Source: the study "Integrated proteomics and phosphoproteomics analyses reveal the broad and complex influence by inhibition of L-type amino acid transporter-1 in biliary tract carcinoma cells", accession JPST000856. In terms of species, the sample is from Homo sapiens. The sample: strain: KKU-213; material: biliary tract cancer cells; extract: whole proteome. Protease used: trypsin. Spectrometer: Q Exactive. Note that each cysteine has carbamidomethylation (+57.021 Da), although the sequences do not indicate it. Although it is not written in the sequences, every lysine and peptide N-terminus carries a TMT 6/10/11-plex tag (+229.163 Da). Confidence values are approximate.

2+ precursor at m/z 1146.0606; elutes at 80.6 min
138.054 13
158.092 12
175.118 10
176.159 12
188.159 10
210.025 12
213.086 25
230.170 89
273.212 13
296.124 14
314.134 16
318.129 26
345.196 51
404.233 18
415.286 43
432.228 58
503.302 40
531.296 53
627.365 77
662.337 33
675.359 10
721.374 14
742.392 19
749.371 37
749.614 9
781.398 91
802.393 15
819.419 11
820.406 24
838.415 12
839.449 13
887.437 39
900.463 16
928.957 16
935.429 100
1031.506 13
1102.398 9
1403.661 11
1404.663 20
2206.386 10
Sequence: DSVMSAN[+0.9840]GKPDPDTVPDS
Confidence: 99%
Could also be: n/a
Mass error: +1.1 ppm
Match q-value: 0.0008
Protein: Large ribosomal subunit protein uL10m (MRPL10, Q7Z7H8)
Residues: 244-261
Species: Homo sapiens
Precursor neutral mass: 2290.107 Da
Stretches of unproven order: G8-K9, P10-D11, P12-D13, T14-V15, P16-S18
Fragment assignments:
| m/z | ion |
|---|---|
| 935.429 | b7+ |
| 781.398 | b11++ |
| 230.170 | cleaved tag |
| 627.365 | int N[+0.9840]GKP |
| 432.228 | b2+ |
| 531.296 | b3+ |
| 345.196 | b1+ |
| 415.286 | int GK |
| 503.302 | a3+ |
| 887.437 | b13++ |
| 749.371 | b5+ |
| 662.337 | b4+ |
| 318.129 | y3+ |
| 213.086 | int PD |
| 820.406 | b6+ |
| 404.233 | a2+ |
| 928.957 | b14-H2O++ |
| 314.134 | int PDT |
| 802.393 | b6-H2O+ |
| 296.124 | int PDT-H2O |
| 721.374 | a5+ |
| 675.359 | b9++ |